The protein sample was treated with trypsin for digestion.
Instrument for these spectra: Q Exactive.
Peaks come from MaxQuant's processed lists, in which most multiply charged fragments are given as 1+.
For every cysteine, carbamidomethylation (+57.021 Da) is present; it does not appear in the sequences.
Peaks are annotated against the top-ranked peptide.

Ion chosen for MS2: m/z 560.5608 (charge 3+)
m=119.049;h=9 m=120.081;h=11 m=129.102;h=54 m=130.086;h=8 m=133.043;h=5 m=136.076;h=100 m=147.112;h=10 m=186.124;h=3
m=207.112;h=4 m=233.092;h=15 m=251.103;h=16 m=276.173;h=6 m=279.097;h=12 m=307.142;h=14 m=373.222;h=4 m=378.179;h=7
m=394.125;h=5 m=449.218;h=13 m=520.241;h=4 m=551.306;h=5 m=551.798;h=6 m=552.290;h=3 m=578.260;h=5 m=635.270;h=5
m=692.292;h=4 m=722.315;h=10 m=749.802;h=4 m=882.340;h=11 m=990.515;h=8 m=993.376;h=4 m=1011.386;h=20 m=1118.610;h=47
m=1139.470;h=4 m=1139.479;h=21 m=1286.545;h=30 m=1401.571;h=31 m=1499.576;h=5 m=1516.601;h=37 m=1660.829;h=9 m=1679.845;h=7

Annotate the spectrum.
y1 +K at 147.112, y2 +C at 307.142, y3 +A at 378.179, y4 +A at 449.218, y5 +E at 578.260, y7 +GS at 722.315, y8 +C at 882.340, y9 +E at 1011.386, y10 +K at 1139.479, y11 +F at 1286.545, y12 +D at 1401.571, y13 +D at 1516.601, b2 +YD at 279.097, b3 +D at 394.125, y1-H2O at 129.102, y1-NH3 at 130.086, y9-H2O at 993.376, y11-NH3²⁺ at 635.270, y12-H2O²⁺ at 692.292, y13-NH3 at 1499.576, y13-H2O²⁺ at 749.802, a2 at 251.103, DFKE internal at 520.241, Imm-F at 120.081, Imm-C(cam) at 133.043, Imm-Y at 136.076

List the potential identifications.
  YDDFKECGSEAACK: 99%

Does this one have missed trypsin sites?
1 left uncut: after K5.

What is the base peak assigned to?
The signal at m/z 136.076 corresponds to Imm-Y, namely the immonium ion of tyrosine.

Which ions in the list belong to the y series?
y1, y2, y3, y4, y5, y7, y8, y9, y10, y11, y12 and y13.